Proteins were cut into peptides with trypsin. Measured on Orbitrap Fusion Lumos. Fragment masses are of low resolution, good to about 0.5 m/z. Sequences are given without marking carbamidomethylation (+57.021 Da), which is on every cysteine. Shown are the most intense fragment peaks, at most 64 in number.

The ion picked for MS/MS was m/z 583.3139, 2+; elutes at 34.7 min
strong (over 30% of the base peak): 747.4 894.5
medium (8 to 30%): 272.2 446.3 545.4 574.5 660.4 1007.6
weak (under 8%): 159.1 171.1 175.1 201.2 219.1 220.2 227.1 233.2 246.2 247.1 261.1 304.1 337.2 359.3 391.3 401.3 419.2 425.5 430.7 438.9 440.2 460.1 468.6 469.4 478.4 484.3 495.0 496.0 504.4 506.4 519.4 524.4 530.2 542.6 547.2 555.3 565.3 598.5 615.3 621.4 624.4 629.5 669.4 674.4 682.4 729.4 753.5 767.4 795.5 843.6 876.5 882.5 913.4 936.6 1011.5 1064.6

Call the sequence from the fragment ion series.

The precursor sits at m/z 583.3139 with charge 2+, so the neutral mass is 1164.613 Da.

y fragments, read from the C-terminus, starting with one water and one proton (19.018):
y1 175.1: +156.1 = R
y2 246.2: +71.1 = A
y3 359.3: +113.1 = L/I
y4 446.3: +87.0 = S
y5 545.4: +99.1 = V
y6 660.4: +115.0 = D
y7 747.4: +87.0 = S
y8 894.5: +147.1 = F
y9 1007.6: +113.1 = L/I
y10 1064.6: +57.0 = G
From the final y ion to the whole peptide (MH+): 101.0 = T

b ladder from the N-terminus, baseline proton = 1.007:
b2 159.1: +158.1 = maybe A + S, or G + T; order not shown
b3 272.2: +113.1 = L/I
b5 506.4: +234.2 = maybe A + Y, or F + S, or H + P, or M(+15.99) + S; order not shown
b6 621.4: +115.0 = D

Peptide match TGLFSDVSLAR; calc. mass 1164.614 Da. The mass differences alone cannot distinguish L from I.

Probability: 0.99
Labelled peaks: y(8)+ (894.5), y(7)+ (747.4), y(6)+ (660.4), b(3)+ (272.2), y(5)+ (545.4), y(4)+ (446.3), y(9)+ (1007.6), prec-H2O++ (574.5), y(10)+ (1064.6), y(8)-H2O+ (876.5), b(2)+ (159.1), y(7)-H2O+ (729.4), a(4)+ (391.3), y(3)+ (359.3), y(1)+ (175.1), y(9)++ (504.4), b(5)+ (506.4), b(4)-H2O+ (401.3), b(6)+ (621.4), y(2)+ (246.2)